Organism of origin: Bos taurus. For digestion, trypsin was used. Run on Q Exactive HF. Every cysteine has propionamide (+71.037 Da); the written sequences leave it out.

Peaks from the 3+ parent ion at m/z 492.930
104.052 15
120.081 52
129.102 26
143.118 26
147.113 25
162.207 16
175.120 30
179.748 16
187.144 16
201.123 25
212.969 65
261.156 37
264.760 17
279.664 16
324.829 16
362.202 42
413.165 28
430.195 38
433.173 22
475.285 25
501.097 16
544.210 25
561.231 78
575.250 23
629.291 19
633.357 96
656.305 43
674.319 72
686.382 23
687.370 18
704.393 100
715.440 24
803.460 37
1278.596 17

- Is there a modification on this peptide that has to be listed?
  No, there is none to report.

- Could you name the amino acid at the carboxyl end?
  K = lysine.

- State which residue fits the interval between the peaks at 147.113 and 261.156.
  Subtraction gives 114.043, which matches the residue mass of asparagine (N) (114.043).

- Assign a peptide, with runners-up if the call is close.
  QSDVMIVAGTLTNK (prob. 0.99)

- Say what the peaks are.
  104.052 = immonium M; 129.102 = y1-H2O; 147.113 = y1; 261.156 = y2; 279.664 = y5-H2O^2+; 362.202 = y3; 413.165 = b4-NH3; 430.195 = b4; 433.173 = internal-SDVM; 475.285 = y4; 544.210 = b5-NH3; 561.231 = b5; 633.357 = y6; 656.305 = b6-H2O; 674.319 = b6; 686.382 = y7-H2O; 687.370 = y7-NH3; 704.393 = y7; 803.460 = y8

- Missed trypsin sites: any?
  None.

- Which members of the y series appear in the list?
  y1, y2, y3, y4, y6, y7 and y8.